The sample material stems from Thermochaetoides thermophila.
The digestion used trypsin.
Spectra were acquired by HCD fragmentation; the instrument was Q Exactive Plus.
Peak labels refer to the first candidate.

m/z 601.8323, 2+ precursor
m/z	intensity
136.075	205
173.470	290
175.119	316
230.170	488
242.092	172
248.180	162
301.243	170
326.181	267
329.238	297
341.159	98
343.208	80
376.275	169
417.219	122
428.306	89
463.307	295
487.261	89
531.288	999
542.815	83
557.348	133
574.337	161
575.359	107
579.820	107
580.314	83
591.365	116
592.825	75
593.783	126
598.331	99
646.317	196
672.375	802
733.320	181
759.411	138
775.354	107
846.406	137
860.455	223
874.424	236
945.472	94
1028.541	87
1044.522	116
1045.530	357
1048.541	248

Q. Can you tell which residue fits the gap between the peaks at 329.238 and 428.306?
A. It works out to 99.068, which fits valine (V) (residue mass 99.068).

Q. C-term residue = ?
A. Residue: arginine (R).

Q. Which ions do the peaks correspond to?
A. 175.12: y1, 230.17: whole tag, 301.24: a1, 326.18: y3-NH3, 329.24: b1, 343.21: y3, 428.31: b2, 531.29: y5, 557.35: b3, 592.83: parent-H2O(2+), 646.32: y6, 672.38: b4, 759.41: b5, 775.35: y7, 860.46: b6, 874.42: y8, 1028.54: b8

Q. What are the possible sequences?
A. [+229.1629]-VVEN[+0.9840]STPAR
Probability correct: 99%
Other contenders: -

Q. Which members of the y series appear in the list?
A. y1, y3, y5, y6, y7 and y8.